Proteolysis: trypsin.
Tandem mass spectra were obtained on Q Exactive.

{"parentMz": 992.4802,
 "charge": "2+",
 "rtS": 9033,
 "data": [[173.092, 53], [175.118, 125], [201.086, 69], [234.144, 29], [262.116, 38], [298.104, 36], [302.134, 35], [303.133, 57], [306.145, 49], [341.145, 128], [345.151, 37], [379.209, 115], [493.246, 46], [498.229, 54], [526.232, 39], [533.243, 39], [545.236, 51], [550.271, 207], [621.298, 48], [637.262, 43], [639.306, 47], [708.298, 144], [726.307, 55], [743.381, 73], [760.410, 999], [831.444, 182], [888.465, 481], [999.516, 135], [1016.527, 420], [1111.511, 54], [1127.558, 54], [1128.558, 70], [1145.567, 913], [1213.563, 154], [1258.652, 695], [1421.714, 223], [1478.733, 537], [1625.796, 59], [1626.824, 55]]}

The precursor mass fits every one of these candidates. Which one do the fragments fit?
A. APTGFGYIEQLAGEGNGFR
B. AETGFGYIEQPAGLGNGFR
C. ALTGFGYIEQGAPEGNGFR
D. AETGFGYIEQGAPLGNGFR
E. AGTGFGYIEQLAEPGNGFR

(D)
Counting the matched b and y ions gives 4 for A, 14 for B, 4 for C, 16 for D and 4 for E.

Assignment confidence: 99%
Interpreted peaks: 173.092 a2+; 175.118 y1+; 201.086 b2+; 262.116 internal GFG; 302.134 b3+; 306.145 internal TGF; 341.145 b4-H2O+; 379.209 y3+; 493.246 y4+; 533.243 y5-NH3+; 545.236 b6-H2O+; 550.271 y5+; 708.298 b7-H2O+; 726.307 b7+; 743.381 y7-NH3+; 760.410 y7+; 831.444 y8+; 888.465 y9+; 1016.527 y10+; 1127.558 y11-H2O+; 1128.558 y11-H2O+ isotope; 1145.567 y11+; 1258.652 y12+; 1421.714 y13+; 1478.733 y14+; 1625.796 y15+